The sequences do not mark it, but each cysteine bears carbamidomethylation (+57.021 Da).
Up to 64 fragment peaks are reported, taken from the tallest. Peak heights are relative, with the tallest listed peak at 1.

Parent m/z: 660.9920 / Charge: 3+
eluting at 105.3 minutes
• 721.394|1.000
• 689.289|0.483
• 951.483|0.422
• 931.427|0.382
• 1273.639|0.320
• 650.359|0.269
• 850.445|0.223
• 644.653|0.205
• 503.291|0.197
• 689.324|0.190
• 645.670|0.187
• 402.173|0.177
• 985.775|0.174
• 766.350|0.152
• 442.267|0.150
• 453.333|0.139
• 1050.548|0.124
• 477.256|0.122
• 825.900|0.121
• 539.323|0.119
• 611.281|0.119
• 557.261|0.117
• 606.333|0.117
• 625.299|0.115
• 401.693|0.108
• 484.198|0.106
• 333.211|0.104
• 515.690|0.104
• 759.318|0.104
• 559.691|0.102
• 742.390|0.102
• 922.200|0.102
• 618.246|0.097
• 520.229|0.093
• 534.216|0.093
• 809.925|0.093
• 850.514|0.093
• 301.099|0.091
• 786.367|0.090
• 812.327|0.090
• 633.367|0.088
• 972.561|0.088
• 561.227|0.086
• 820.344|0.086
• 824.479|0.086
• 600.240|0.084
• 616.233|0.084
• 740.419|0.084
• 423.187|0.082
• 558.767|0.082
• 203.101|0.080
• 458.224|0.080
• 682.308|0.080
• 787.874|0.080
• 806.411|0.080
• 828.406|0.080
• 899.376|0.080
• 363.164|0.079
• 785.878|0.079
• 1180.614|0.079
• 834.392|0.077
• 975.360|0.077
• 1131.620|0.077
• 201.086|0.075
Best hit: HTYDTALEVTEAFGSAIR
P(correct): 99%
Modified residues: none | Chemical formula: C87H133N23O30 | Monoisotopic mass: 1979.9589 Da | Matched intensity: 42% | Bond coverage: 10 of 17 | Observed mass: 1979.954 Da | Stretches of unproven order: H1-Y3, D4-T5, G14-R18
Annotated peaks: 721.394: y7, 689.289: b6, 951.483: y9, 931.427: b8, 650.359: y6, 850.445: y8, 503.291: y5, 402.173: b3, 1050.548: y10, 557.261: b10-18^2+, 401.693: b7^2+, 618.246: b5, 600.240: b5-18, 363.164: internal AFGS, 201.086: internal EA

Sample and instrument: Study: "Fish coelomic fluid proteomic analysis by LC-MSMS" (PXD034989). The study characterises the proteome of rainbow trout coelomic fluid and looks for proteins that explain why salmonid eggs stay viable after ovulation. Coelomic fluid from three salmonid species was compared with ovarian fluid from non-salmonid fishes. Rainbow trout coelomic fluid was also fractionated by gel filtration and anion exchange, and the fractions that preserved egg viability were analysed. Enzyme used for proteolysis: trypsin. The instrument was timsTOF Pro.